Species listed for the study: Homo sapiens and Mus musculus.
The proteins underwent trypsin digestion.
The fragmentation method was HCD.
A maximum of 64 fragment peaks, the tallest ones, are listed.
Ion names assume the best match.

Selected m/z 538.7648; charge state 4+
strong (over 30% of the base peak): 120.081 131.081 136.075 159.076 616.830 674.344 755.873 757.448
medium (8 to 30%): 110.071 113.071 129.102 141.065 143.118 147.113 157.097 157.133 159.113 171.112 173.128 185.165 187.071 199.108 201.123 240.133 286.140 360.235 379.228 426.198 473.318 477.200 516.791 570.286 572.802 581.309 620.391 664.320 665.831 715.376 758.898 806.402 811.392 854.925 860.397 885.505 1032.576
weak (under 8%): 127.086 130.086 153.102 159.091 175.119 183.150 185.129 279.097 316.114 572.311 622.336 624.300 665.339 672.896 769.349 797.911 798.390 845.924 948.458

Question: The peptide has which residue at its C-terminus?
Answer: Lysine, i.e. K.

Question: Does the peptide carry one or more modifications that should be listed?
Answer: No, nothing to report.

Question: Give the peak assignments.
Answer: 110.071 Imm-H | 120.081 Imm-F | 129.102 y1-H2O | 130.086 y1-NH3 | 131.081 a2 | 136.075 Imm-Y | 141.065 b2-H2O | 147.113 y1 | 157.097 int(VG) | 159.076 b2 | 171.112 int(PT-CO) | 173.128 int(TV-CO) | 187.071 int(GE) | 199.108 int(PT) | 201.123 int(TV) | 240.133 b3-H2O | 279.097 int(YD) | 286.140 int(VGE) | 316.114 int(DAE) | 360.235 y3 | 379.228 y6²⁺ | 426.198 b5-H2O | 473.318 y4 | 477.200 int(PTYD) | 516.791 y8²⁺ | 570.286 y14³⁺ | 572.311 y9-H2O²⁺ | 572.802 y9-NH3²⁺ | 581.309 y9²⁺ | 616.830 y10²⁺ | 620.391 y5 | 624.300 b7-H2O | 665.831 y11-NH3²⁺ | 674.344 y11²⁺ | 755.873 y12²⁺ | 757.448 y6 | 806.402 y13²⁺ | 845.924 y14-H2O²⁺ | 854.925 y14²⁺ | 885.505 y7 | 1032.576 y8

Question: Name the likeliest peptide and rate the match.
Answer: GTVGEPTYDAEFQHFLRGK
Conf.: confident
Competing matches: n/a

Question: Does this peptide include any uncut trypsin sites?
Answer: n = 1; after R17.

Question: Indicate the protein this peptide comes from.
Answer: Cytoplasmic dynein 1 heavy chain 1 (Dync1h1, Q9JHU4, Mus musculus), residues 3892 to 3910.